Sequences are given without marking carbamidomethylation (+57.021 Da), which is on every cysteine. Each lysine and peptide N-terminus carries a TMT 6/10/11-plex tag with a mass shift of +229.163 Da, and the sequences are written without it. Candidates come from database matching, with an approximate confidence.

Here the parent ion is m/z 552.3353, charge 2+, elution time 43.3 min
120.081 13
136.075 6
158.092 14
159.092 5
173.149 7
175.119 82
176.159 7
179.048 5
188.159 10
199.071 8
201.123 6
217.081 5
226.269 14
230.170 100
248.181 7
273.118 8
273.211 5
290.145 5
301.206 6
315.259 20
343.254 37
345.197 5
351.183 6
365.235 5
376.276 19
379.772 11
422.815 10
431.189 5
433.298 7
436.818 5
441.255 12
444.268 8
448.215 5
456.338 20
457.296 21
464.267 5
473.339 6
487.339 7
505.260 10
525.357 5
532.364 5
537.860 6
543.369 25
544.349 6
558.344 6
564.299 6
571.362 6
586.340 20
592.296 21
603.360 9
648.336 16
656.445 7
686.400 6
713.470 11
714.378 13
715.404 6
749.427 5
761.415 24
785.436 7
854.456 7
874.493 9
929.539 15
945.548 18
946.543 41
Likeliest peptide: LISLGTDR [75%]; LLSLGTDR [25%]
Mass alone cannot separate the I and L versions.
Precursor neutral mass: 1102.656 Da
Annotated peaks (top candidate):
120.081 13 (unknown)
136.075 6 (unknown)
158.092 14 (y1-NH3)
159.092 5 (unknown)
173.149 7 (unknown)
175.119 82 (y1)
176.159 7 (unknown)
179.048 5 (unknown)
188.159 10 (unknown)
199.071 8 (unknown)
201.123 6 (unknown)
217.081 5 (unknown)
226.269 14 (unknown)
230.170 100 (cleaved tag)
248.181 7 (unknown)
273.118 8 (y2-NH3)
273.211 5 (unknown)
290.145 5 (y2)
301.206 6 (unknown)
315.259 20 (a1)
343.254 37 (b1)
345.197 5 (unknown)
351.183 6 (unknown)
365.235 5 (unknown)
376.276 19 (unknown)
379.772 11 (unknown)
422.815 10 (unknown)
431.189 5 (y4-NH3)
433.298 7 (unknown)
436.818 5 (unknown)
441.255 12 (unknown)
444.268 8 (unknown)
448.215 5 (y4)
456.338 20 (b2)
457.296 21 (unknown)
464.267 5 (unknown)
473.339 6 (unknown)
487.339 7 (unknown)
505.260 10 (unknown)
525.357 5 (b3-H2O)
532.364 5 (unknown)
537.860 6 (unknown)
543.369 25 (b3)
544.349 6 (unknown)
558.344 6 (unknown)
564.299 6 (unknown)
571.362 6 (unknown)
586.340 20 (unknown)
592.296 21 (unknown)
603.360 9 (unknown)
648.336 16 (y6)
656.445 7 (unknown)
686.400 6 (unknown)
713.470 11 (b5)
714.378 13 (unknown)
715.404 6 (unknown)
749.427 5 (unknown)
761.415 24 (y7)
785.436 7 (unknown)
854.456 7 (unknown)
874.493 9 (unknown)
929.539 15 (unknown)
945.548 18 (unknown)
946.543 41 (unknown)

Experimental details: Source species: Homo sapiens. Sample details: strain: SaOS-2; material: osteosarcoma cells; tmt mix: MST4 overexpression and empty vector control, three replicates each. The protease here was trypsin. The mass spectrometer used was Orbitrap Fusion, with HCD as the fragmentation method.